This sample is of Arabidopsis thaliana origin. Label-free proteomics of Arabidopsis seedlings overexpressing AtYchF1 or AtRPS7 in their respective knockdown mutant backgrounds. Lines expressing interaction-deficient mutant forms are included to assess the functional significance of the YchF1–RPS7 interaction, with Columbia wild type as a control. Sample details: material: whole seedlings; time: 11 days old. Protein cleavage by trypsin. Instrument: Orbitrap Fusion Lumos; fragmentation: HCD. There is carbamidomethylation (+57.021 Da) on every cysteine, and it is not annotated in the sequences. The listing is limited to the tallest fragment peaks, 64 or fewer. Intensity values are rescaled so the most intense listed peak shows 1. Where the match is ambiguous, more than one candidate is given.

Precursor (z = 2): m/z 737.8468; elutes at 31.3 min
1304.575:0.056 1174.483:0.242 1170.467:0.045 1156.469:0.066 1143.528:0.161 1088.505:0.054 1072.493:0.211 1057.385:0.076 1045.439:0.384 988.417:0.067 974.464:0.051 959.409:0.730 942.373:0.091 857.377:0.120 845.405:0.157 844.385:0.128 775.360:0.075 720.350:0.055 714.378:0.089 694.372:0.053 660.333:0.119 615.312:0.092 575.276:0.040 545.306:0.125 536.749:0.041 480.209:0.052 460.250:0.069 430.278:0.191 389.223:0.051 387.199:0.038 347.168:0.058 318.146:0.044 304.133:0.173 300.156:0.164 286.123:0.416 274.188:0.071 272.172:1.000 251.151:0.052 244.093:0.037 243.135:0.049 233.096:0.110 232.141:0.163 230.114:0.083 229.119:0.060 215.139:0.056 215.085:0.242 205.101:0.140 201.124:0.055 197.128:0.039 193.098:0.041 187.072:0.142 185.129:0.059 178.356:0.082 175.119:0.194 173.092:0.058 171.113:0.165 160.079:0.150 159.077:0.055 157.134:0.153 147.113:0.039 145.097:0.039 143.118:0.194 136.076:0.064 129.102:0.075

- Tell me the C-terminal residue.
  Arginine, R.

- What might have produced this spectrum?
  AVESNEMVDIDPR [0.99]

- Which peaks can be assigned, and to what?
    143.118 a2
  171.113 b2
  175.119 y1
  272.172 y2
  300.156 b3
  387.199 y3
  615.312 y5
  714.378 y6
  974.464 y8
  1304.575 y11

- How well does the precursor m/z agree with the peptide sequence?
  Error in ppm: +1.4 (calculated m/z 737.8458).